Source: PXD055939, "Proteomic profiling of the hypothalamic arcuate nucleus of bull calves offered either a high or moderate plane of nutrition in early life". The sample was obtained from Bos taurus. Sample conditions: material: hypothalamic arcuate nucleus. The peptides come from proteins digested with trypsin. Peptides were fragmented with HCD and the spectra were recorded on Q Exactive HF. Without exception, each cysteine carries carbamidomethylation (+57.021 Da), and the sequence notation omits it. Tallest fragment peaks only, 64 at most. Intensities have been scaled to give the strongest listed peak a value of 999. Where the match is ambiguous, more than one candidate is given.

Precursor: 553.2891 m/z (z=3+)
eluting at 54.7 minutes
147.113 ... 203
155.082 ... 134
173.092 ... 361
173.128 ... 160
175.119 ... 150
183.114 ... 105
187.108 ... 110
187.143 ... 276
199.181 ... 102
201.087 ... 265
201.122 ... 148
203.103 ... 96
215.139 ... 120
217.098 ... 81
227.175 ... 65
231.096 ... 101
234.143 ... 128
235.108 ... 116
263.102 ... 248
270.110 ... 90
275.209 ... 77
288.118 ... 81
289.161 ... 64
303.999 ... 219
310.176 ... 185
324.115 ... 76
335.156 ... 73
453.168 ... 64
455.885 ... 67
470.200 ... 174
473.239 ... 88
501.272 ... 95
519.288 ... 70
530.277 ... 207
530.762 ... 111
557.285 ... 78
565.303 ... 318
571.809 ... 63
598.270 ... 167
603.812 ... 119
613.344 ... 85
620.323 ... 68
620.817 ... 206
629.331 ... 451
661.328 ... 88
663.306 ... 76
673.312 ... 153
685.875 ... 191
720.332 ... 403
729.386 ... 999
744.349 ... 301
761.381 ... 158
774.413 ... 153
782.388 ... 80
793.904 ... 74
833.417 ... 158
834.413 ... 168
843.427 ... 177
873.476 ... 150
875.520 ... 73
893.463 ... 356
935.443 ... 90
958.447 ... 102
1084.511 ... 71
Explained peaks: 175.119 y1 +R; 501.272 y8(2+); 565.303 y9(2+) +Q; 629.331 y10(2+) +Q; 685.875 y11(2+) +L; 729.386 y12(2+) +S; 793.904 y13(2+) +E; 201.087 b2 +AE; 288.118 b3 +S; 620.323 y10-H2O(2+); 620.817 y10-NH3(2+); 270.110 b3-H2O; 173.092 a2
Possible identities:
1) AESLQQEAEVLRER (prob. 99%)
Modifications: none; Chemical formula: C68H116N22O26; Calculated mass: 1656.8431 Da; Error: +1.4 ppm; Matched intensity: 33%; Cleavages seen: 7 of 13; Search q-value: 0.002; From protein: Dynactin subunit 1 (DCTN1, A0A3Q1LJA4); Protein's organism: Bos taurus; Measured neutral mass: 1656.845 Da